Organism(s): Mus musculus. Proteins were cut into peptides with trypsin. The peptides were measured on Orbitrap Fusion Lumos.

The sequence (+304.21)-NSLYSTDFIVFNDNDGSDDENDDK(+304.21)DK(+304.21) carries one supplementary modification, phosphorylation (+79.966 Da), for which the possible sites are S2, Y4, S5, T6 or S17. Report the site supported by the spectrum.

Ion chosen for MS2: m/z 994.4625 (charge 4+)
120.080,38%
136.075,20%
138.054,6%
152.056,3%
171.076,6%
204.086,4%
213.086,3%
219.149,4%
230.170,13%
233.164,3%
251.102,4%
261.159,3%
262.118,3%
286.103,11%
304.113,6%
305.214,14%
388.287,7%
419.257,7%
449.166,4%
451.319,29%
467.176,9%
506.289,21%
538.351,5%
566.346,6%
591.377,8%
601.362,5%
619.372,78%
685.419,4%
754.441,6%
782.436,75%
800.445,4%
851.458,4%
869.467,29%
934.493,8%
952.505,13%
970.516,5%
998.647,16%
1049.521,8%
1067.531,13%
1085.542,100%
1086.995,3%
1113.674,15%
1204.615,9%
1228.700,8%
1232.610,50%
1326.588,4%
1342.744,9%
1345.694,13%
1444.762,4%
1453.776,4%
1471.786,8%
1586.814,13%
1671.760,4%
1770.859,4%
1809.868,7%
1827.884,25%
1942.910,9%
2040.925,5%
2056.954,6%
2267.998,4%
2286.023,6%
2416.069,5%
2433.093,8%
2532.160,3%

Localization to S17 is in line with b7 at 1085.542, b8 at 1232.610 and b9 at 1345.694; localization to T6 is not. What is seen for b5 at 869.467, b7 at 1085.542 and b8 at 1232.610 fits S17 and does not fit S5. Ion(s) b4 at 782.436, b7 at 1085.542 and b8 at 1232.610: match for S17, no match for Y4. The site is S17: (+304.21)-NSLYSTDFIVFNDNDGS(+79.97)DDENDDK(+304.21)DK(+304.21).

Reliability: 99%
Labelled peaks:
  1085.542 b7
  619.372 b3
  782.436 b4
  1232.610 b8
  120.080 imm F
  869.467 b5
  451.319 y1
  1827.884 y11-H3PO4
  506.289 b2
  136.075 imm Y
  998.647 y3
  1113.674 y4
  305.214 whole tag
  1067.531 b7-H2O
  952.505 b6-H2O
  1345.694 b9
  1586.814 y8
  286.103 internal STD-H2O
  467.176 internal YSTD
  1942.910 y12-H3PO4
  1204.615 a8
  1342.744 y6
  1471.786 y7
  591.377 a3
  1228.700 y5
  2433.093 y16-H3PO4
  419.257 b1
  304.113 internal STD
  566.346 y2
  2286.023 y15-H3PO4
  2056.954 y13-H3PO4
  754.441 a4
  970.516 b6
  601.362 b3-H2O
  1770.859 y10-H3PO4
  851.458 b5-H2O
  1444.762 b10
  1453.776 y7-H2O
  251.102 internal YS
  2532.160 y17-H3PO4
  233.164 internal FI-CO
  262.118 internal FN
  261.159 internal FI